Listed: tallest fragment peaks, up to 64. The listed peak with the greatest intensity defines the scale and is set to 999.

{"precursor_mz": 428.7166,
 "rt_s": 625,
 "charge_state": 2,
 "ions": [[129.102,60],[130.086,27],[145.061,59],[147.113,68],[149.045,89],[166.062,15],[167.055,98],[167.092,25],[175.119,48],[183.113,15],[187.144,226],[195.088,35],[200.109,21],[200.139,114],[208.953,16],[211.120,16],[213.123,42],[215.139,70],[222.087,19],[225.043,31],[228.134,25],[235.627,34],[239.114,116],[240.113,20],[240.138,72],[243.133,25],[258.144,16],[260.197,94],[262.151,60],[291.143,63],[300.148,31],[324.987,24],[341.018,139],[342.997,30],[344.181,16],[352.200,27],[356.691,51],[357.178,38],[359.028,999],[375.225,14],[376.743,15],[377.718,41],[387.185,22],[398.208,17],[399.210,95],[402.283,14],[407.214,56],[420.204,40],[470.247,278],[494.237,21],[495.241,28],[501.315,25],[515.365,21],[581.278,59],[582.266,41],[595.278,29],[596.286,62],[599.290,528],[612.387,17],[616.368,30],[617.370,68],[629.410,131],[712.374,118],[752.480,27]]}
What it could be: {"(carb)-TIEAHSR": "80%"}
Observed mass: 855.419 Da
Matched peaks: y5 at 599.290; y4 at 470.247; y6 at 712.374; y3 at 399.210; y5-18^2 at 291.143; y2 at 262.151; y5-18 at 581.278; b1 at 145.061; y6^2 at 356.691; y1 at 175.119; y5-17 at 582.266; precursor-17^2 at 420.204; y4^2 at 235.627; y5^2 at 300.148; b5 at 595.278; b3 at 387.185; b2 at 258.144

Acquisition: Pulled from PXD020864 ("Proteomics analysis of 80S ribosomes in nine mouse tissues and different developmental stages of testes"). Taxon: Mus musculus. Sample details: material: brain; time: adult; extract: 80S ribosome (monosome) proteins. Peptides were produced with trypsin as the protease. Recorded with HCD fragmentation (instrument: Orbitrap Fusion Lumos).